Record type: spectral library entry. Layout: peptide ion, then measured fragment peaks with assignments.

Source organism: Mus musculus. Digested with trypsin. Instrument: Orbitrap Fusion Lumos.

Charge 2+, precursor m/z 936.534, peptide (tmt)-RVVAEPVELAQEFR
<pre>
mz=120.081 int=215 <imm F>
mz=136.076 int=88
mz=138.055 int=194
mz=158.093 int=215 <y1-NH3>
mz=169.134 int=90 <PV-CO internal>
mz=173.150 int=97
mz=175.119 int=475 <y1>
mz=186.087 int=113
mz=188.160 int=118
mz=190.098 int=105
mz=197.129 int=153 <PV internal>
mz=200.103 int=82 <AQ internal>
mz=230.171 int=999 <tag ion>
mz=247.197 int=71
mz=248.181 int=201
mz=305.161 int=209 <y2-NH3>
mz=322.188 int=599 <y2>
mz=326.172 int=242 <EPV internal>
mz=331.218 int=116
mz=341.250 int=85
mz=344.250 int=501
mz=359.213 int=135
mz=369.245 int=292
mz=376.276 int=374
mz=386.272 int=331 <b1>
mz=392.748 int=100
mz=439.255 int=113 <PVEL internal>
mz=440.319 int=125
mz=441.275 int=272
mz=457.345 int=78 <a2>
mz=468.314 int=212 <b2-NH3>
mz=476.810 int=72
mz=490.810 int=165 <b7++>
mz=555.330 int=561 <b8++>
mz=567.382 int=272 <b3-NH3>
mz=579.288 int=73 <y4>
mz=611.873 int=273 <b9++>
mz=638.420 int=222 <b4-NH3>
mz=647.391 int=119 <b10++>
mz=652.388 int=105
mz=655.445 int=76 <b4>
mz=739.468 int=104
mz=756.494 int=189 <a5>
mz=763.411 int=256 <y6>
mz=767.462 int=434 <b5-NH3>
mz=784.489 int=329 <b5>
mz=928.019 int=428 <prec-NH3++>
mz=952.614 int=142 <a7>
mz=963.584 int=82 <b7-NH3>
mz=980.609 int=96 <b7>
mz=1081.659 int=179 <a8>
mz=1088.574 int=556 <y9>
mz=1092.626 int=124 <b8-NH3>
mz=1109.652 int=319 <b8>
mz=1194.743 int=84
mz=1217.617 int=75 <y10>
mz=1265.779 int=166 <a10>
mz=1288.655 int=184 <y11>
mz=1293.772 int=76 <b10>
mz=1387.721 int=169 <y12>
mz=1393.839 int=74
mz=1486.790 int=189 <y13>
mz=1522.880 int=209
mz=1697.912 int=93
</pre>
P(correct): 0.99

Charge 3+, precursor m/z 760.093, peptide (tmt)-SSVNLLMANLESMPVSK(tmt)
<pre>
mz=120.081 int=92
mz=136.076 int=70
mz=152.698 int=30
mz=161.751 int=30
mz=169.134 int=134 <PV-CO internal>
mz=175.119 int=59
mz=183.113 int=42
mz=186.088 int=60 <AN internal>
mz=188.160 int=41
mz=197.129 int=63 <PV internal>
mz=200.140 int=81 <NL-CO internal>
mz=203.085 int=33 <MA internal>
mz=228.135 int=57 <NL internal>
mz=229.167 int=32
mz=230.171 int=510 <tag ion>
mz=243.135 int=47 <LE internal>
mz=248.181 int=184
mz=251.298 int=28
mz=254.151 int=32
mz=258.865 int=30
mz=312.157 int=29
mz=315.260 int=40
mz=317.129 int=90 <MAN internal>
mz=323.192 int=32
mz=330.219 int=33 <y4++>
mz=343.255 int=93
mz=352.222 int=29
mz=365.720 int=242
mz=370.552 int=32
mz=376.277 int=347 <y1>
mz=376.716 int=36
mz=390.714 int=87
mz=404.235 int=59 <b2>
mz=422.262 int=308
mz=456.339 int=29
mz=457.201 int=29
mz=463.309 int=530 <y2>
mz=473.329 int=45
mz=487.783 int=56
mz=494.952 int=30
mz=503.305 int=115 <b3>
mz=504.771 int=113
mz=529.318 int=42
mz=562.378 int=142 <y3>
mz=617.347 int=750 <b4>
mz=636.864 int=67
mz=659.431 int=999 <y4>
mz=687.332 int=39
mz=702.437 int=200 <a5>
mz=730.384 int=59
mz=730.431 int=999 <b5>
mz=790.471 int=58 <y5>
mz=815.527 int=29
mz=826.489 int=33 <b6-NH3>
mz=843.515 int=686 <b6>
mz=851.440 int=34
mz=877.504 int=70 <y6>
mz=891.544 int=30
mz=905.469 int=50
mz=974.557 int=254 <b7>
mz=1006.545 int=75 <y7>
mz=1045.590 int=140 <b8>
mz=1159.636 int=65 <b9>
mz=1291.914 int=32
</pre>
P(correct): 0.99

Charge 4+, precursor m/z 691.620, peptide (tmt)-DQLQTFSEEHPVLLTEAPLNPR
<pre>
mz=120.081 int=264 <imm F>
mz=136.076 int=152
mz=140.082 int=88
mz=158.093 int=64 <y1-NH3>
mz=169.134 int=165 <PV-CO internal>
mz=175.119 int=235 <y1>
mz=183.149 int=130 <PL-CO internal>
mz=197.129 int=149 <PV internal>
mz=201.124 int=195
mz=203.103 int=89
mz=211.144 int=112 <PL internal>
mz=230.170 int=264 <tag ion>
mz=255.145 int=240 <y2-NH3>
mz=267.109 int=62 <EH internal>
mz=272.173 int=206 <y2>
mz=298.680 int=230 <y5++>
mz=310.213 int=146 <PVL internal>
mz=312.180 int=87
mz=325.187 int=205 <PLN internal>
mz=345.198 int=171 <b1>
mz=369.189 int=106 <y3-NH3>
mz=376.276 int=151
mz=386.215 int=130 <y3>
mz=473.256 int=613 <b2>
mz=499.300 int=204 <y4>
mz=516.272 int=64
mz=521.085 int=58
mz=558.346 int=159 <a3>
mz=573.307 int=74
mz=586.341 int=295 <b3>
mz=596.352 int=999 <y5>
mz=658.880 int=73
mz=659.047 int=118
mz=659.880 int=483
mz=667.389 int=325 <y6>
mz=705.406 int=59
mz=708.852 int=131
mz=713.848 int=81 <b10-H2O++>
mz=714.399 int=239 <b4>
mz=722.849 int=275 <b10++>
mz=771.377 int=101 <b11++>
mz=796.434 int=179 <y7>
mz=797.436 int=183 <b5-H2O>
mz=806.914 int=162
mz=811.904 int=96 <b12-H2O++>
mz=815.446 int=69 <b5>
mz=820.909 int=140 <b12++>
mz=821.411 int=199 <b12++ iso1>
mz=863.451 int=69
mz=877.453 int=124 <b13++>
mz=877.954 int=219 <b13++ iso1>
mz=897.477 int=161 <y8>
mz=948.747 int=59
mz=962.515 int=96 <b6>
mz=995.036 int=71
mz=1154.531 int=124
mz=1178.586 int=141 <b8>
mz=1260.148 int=59
mz=1279.635 int=68 <a9>
mz=1307.631 int=268 <b9>
mz=1319.766 int=72 <y12>
mz=1320.776 int=107 <y12 iso1>
mz=1444.697 int=82 <b10>
mz=1940.502 int=72
</pre>
P(correct): 0.99